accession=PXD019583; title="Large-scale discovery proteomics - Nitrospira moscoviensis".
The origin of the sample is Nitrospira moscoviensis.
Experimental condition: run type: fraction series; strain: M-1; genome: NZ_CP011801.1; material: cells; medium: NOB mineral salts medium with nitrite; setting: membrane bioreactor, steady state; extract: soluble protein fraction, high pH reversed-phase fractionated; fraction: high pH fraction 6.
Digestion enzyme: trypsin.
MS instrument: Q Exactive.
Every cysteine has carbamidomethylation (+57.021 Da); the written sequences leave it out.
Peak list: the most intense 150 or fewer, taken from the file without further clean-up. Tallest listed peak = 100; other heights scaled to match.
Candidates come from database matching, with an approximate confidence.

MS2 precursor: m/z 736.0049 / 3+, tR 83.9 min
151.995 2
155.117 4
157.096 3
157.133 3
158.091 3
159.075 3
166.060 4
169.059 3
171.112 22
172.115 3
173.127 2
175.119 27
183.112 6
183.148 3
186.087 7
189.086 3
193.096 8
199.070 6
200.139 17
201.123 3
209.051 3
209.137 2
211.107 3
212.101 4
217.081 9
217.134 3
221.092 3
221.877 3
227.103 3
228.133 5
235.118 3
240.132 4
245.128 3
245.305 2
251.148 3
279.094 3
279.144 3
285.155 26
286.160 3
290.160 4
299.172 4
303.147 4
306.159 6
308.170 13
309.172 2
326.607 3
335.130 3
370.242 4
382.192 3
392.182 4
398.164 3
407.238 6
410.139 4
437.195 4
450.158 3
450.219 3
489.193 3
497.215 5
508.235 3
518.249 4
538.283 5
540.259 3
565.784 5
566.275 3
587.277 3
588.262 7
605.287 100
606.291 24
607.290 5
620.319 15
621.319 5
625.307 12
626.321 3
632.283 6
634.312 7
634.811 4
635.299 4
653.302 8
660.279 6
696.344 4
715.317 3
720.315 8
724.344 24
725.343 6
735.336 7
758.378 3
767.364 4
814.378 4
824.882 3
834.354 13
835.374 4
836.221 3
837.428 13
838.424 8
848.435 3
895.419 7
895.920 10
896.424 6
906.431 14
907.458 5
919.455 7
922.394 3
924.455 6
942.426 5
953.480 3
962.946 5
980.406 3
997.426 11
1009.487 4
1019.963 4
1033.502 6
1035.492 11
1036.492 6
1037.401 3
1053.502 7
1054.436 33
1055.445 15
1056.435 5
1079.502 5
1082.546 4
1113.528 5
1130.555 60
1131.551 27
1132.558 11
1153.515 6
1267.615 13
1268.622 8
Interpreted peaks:
175.119 y1+
306.159 y2+
437.195 y3+
508.235 y4+
605.287 y5+
303.147 y5++
720.315 y6+
834.354 y7+
997.426 y8+
1054.436 y9+
1153.515 y10+
171.112 b2+
308.170 b3+
407.238 b4+
538.283 b5+
653.302 b6+
724.344 b7+
837.428 b8+
924.455 b9+
1053.502 b10+
158.091 y1-NH3+
588.262 y5-NH3+
980.406 y8-NH3+
1037.401 y9-NH3+
290.160 b3-H2O+
635.299 b6-H2O+
1035.492 b10-H2O+
518.249 b10-H2O++
942.426 b18-NH3++
625.307 a6+
696.344 a7+
157.096 int(VG)
173.127 int(LS-CO)
183.112 int(LS-H2O)
189.086 int(SE-CO)
193.096 int(GY-CO)
199.070 int(SE-H2O)
201.123 int(LS)
217.081 int(SE)
221.092 int(GY)
251.148 int(LH)
398.164 int(NDPA)
450.158 int(GYND)
172.115 b2+ M+1
309.172 b3+ M+1
606.291 y5+ M+1
607.290 y5+ M+2
725.343 b7+ M+1
838.424 b8+ M+1
1036.492 b10-H2O+ M+1
1055.445 y9+ M+1
Best match: GLHVMDALSEVGYNDPAMMR [0.99]
Modified residues: none
Elemental formula: C93H148N26O30S3
Calculated monoisotopic mass: 2205.0017 Da
Error: -4.0 ppm
Backbone bonds with an ion: 18 of 19
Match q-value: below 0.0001
From protein: Uncharacterized protein (NITMOv2_2441, A0A0K2GDA6)
Order not fixed by the main ion series: G1-L2